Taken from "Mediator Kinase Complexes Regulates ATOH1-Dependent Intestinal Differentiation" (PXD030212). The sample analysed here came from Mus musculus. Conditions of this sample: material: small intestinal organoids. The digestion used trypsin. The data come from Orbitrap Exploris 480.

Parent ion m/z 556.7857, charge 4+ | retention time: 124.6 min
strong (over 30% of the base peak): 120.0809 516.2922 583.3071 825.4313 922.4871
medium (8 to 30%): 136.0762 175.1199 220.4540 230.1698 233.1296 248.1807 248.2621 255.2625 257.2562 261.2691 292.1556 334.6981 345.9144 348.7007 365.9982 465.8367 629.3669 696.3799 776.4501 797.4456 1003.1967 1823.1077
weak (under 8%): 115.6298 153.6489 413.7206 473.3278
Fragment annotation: 175.1199 [y1]; 516.2922 [y4]; 629.3669 [y5]; 776.4501 [y6]; 583.3071 [b3]; 292.1556 [b3 2+]; 696.3799 [b4]; 348.7007 [b4 2+]; 825.4313 [b5]; 922.4871 [b6]; 120.0809 [imm. F]; 136.0762 [imm. Y]; 230.1698 [whole tag]
Possible identities: {"[TMT6plex]-THN[Deamidated]LEPYFESFINNLR": "95%"}
Mods: a TMT 6/10/11-plex tag on the N-terminus and deamidation on N3
Elemental formula: C99[13C]4H151N24[15N]O30
Calculated monoisotopic mass: 2223.1163 Da
Precursor error: -1.2 ppm
Share of listed intensity explained: 66%
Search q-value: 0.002
Source protein: Keratin, type II cytoskeletal 1 (KRT1, P04264)
Location: 224-239
Taxon: Homo sapiens
Stretches of unproven order: T1-N3, Y7-S10, N13-L15